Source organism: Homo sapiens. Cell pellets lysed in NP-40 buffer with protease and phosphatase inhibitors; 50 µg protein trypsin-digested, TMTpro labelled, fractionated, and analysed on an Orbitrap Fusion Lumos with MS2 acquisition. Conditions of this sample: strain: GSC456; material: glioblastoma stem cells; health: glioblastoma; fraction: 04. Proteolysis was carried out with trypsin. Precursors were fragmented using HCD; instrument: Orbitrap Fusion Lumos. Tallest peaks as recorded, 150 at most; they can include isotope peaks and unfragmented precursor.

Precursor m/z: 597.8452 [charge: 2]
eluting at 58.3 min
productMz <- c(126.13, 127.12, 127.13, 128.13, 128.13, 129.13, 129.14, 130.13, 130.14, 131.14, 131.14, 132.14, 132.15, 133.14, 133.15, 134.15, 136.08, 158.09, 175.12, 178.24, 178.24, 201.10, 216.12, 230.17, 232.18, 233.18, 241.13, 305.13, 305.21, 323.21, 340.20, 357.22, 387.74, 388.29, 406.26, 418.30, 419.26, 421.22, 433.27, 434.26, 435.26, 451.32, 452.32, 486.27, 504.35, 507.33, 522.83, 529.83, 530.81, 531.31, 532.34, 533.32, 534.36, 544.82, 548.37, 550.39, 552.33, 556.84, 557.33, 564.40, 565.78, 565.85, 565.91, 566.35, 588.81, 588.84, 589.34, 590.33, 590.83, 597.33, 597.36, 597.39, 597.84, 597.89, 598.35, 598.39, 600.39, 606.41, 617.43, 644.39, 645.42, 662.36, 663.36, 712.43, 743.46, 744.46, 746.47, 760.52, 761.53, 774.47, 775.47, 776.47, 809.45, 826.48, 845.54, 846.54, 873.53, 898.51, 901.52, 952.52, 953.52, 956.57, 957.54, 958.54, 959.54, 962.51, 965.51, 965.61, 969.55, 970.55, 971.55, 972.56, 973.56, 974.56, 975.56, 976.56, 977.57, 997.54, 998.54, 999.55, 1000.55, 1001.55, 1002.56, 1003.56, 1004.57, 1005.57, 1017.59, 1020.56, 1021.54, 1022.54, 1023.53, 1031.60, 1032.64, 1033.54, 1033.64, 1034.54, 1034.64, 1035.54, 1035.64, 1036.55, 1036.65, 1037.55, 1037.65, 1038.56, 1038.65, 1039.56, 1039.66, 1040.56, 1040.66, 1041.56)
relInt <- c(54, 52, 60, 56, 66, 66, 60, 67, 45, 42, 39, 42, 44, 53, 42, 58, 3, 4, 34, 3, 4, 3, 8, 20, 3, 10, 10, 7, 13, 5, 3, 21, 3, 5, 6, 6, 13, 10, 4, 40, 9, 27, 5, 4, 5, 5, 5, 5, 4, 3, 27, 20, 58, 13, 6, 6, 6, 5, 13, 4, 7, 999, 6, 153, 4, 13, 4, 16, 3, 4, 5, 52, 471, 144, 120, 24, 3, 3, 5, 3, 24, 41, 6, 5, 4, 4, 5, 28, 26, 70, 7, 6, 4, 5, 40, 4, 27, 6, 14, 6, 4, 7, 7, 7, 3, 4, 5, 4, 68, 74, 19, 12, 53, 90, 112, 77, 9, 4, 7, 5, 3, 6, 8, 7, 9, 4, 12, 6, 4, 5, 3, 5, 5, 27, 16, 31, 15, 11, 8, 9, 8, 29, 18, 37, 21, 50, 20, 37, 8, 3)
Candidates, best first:
* [TMTpro]-NLIEVM[Oxidation]R | high, 90%
Precursor mass error: -0.4 ppm
Matched intensity: 63%
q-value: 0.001
Source protein: Sorting and assembly machinery component 50 homolog (SAMM50, Q9Y512)
Protein positions: 75-81
Taxon: Homo sapiens
Annotation: 126.13 is reporter | 127.12 is reporter | 127.13 is reporter | 128.13 is reporter | 128.13 is reporter | 129.13 is reporter | 129.14 is reporter | 130.13 is reporter | 130.14 is reporter | 131.14 is reporter | 131.14 is reporter | 132.14 is reporter | 132.15 is reporter | 133.14 is reporter | 133.15 is reporter | 134.15 is reporter | 158.09 is y1-NH3 | 175.12 is y1 | 305.13 is y2-NH3 | 305.21 is whole tag | 357.22 is y3-CH4SO | 419.26 is b1 | 421.22 is y3 | 486.27 is y4-CH4SO | 504.35 is a2 | 532.34 is b2 | 565.85 is parent-CH4SO++ | 566.35 is parent-CH4SO++ iso1 | 588.84 is parent-H2O++ | 589.34 is parent-H2O++ iso1 | 597.84 is parent++ | 598.35 is parent++ iso1 | 617.43 is a3 | 645.42 is b3 | 712.43 is y6-CH4SO | 746.47 is a4 | 774.47 is b4 | 775.47 is b4 iso1 | 776.47 is b4 iso2 | 845.54 is a5 | 846.54 is a5 iso1 | 873.53 is b5 | 956.57 is b6-CH4SO | 1002.56 is b6-H2O | 1003.56 is b6-H2O iso1